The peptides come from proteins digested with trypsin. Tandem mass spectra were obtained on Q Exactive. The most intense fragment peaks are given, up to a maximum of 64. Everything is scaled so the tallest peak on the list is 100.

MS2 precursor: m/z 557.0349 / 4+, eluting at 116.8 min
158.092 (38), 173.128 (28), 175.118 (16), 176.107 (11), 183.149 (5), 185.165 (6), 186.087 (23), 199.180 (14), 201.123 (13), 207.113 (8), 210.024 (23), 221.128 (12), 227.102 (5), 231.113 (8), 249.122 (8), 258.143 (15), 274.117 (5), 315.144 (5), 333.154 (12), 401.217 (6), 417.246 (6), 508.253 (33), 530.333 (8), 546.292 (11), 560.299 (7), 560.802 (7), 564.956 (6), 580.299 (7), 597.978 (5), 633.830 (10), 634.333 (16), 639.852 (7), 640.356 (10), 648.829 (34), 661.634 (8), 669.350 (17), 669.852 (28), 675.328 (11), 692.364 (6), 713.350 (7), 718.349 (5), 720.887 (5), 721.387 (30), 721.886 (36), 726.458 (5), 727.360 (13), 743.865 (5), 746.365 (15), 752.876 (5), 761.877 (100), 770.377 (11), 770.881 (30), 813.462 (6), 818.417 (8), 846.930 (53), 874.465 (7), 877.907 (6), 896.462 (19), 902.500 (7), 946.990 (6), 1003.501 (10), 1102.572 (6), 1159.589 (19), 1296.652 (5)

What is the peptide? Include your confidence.
NAFTVGLPEHGVEKAEELER
Chance of being right: 0.99
Other candidates: n/a

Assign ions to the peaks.
  175.118 y1
  417.246 y3
  546.292 y4
  675.328 y5
  746.365 y6
  874.465 y7
  1003.501 y8
  1102.572 y9
  1159.589 y10
  580.299 y10^2
  1296.652 y11
  648.829 y11^2
  713.350 y12^2
  761.877 y13^2
  508.253 y13^3
  818.417 y14^2
  846.930 y15^2
  564.956 y15^3
  896.462 y16^2
  597.978 y16^3
  946.990 y17^2
  186.087 b2
  333.154 b3
  752.876 y13-18^2
  315.144 b3-18
  158.092 a2
  173.128 TV-28 internal
  201.123 TV internal
  221.128 FT-28 internal
  227.102 PE internal
  231.113 FT-18 internal
  249.122 FT internal
  258.143 EK internal

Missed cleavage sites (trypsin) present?
The peptide has 1, after K14.

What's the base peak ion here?
The peak at m/z 761.877 is y13^2: the last 13 residues (PEHGVEKAEELER), charge 2+.